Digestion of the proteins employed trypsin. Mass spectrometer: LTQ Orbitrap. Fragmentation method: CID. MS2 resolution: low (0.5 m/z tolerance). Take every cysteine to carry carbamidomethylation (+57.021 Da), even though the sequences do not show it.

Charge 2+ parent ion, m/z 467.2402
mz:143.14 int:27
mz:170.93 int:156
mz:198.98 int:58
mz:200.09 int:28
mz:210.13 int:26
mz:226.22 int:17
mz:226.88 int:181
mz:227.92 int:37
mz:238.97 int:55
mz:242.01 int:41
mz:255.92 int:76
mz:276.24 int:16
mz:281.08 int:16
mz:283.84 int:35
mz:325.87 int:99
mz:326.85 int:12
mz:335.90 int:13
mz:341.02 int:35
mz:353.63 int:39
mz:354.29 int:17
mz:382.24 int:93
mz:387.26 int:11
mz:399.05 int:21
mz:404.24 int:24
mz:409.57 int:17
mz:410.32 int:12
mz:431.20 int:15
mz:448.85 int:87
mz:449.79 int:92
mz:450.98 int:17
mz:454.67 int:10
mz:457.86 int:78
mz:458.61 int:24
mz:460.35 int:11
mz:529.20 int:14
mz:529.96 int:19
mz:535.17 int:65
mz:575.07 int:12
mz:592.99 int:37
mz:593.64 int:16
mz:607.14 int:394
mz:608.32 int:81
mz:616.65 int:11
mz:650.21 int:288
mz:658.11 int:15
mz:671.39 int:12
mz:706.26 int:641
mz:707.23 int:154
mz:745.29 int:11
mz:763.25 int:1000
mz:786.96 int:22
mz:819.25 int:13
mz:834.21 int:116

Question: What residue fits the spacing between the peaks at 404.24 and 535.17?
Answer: Observed difference: 130.93. Matching residue: methionine (M). Residue mass: 131.04.

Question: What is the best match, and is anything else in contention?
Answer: VALDMQEK, probability 0.99

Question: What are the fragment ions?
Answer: 404.24 is y3 +QEK, 535.17 is y4 +M, 650.21 is y5 +D, 325.87 is y5^2+, 763.25 is y6 +L, 382.24 is y6^2+, 834.21 is y7 +A, 170.93 is b2 +VA, 399.05 is b4 +LD, 143.14 is a2, 255.92 is a3

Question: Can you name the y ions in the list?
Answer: y3, y4, y5, y6 and y7.

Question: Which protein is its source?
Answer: PadR family transcriptional regulator PadR (C8U37_10996, A0A2T5IKI8), residues 90 to 97.